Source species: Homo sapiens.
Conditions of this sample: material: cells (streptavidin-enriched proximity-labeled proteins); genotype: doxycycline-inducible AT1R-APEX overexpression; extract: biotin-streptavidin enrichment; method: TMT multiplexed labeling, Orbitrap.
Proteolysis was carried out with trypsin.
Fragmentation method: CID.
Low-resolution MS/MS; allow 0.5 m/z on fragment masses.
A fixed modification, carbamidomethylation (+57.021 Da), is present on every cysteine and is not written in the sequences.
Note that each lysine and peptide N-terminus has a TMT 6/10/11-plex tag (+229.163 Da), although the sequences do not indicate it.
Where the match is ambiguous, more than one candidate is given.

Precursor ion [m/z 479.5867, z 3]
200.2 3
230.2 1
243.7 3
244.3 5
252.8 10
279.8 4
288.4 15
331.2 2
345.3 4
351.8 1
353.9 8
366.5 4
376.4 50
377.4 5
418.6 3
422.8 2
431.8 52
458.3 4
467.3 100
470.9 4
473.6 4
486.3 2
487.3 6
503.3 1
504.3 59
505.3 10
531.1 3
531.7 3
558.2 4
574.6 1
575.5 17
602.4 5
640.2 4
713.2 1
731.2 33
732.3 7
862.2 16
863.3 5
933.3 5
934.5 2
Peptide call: GDAEEMAQK
How sure: 0.99
Calculated monoisotopic mass: 1435.7383 Da
Mass error: -0.0 ppm
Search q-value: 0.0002
Protein's organism: Homo sapiens
Observed mass: 1435.738 Da
Stretches of unproven order: G1-E4
Marked peaks: 376.4 (y1 +K), 504.3 (y2 +Q), 252.8 (y2++), 575.5 (y3 +A), 288.4 (y3++), 353.9 (y4++ +M), 602.4 (b4), 731.2 (b5 +E), 366.5 (b5++), 862.2 (b6 +M), 431.8 (b6++), 933.3 (b7 +A), 467.3 (b7++), 487.3 (y2-NH3), 422.8 (b6-H2O++), 458.3 (b7-H2O++), 377.4 (y1 13C), 505.3 (y2 13C), 732.3 (b5 13C), 863.3 (b6 13C), 934.5 (b7 13C)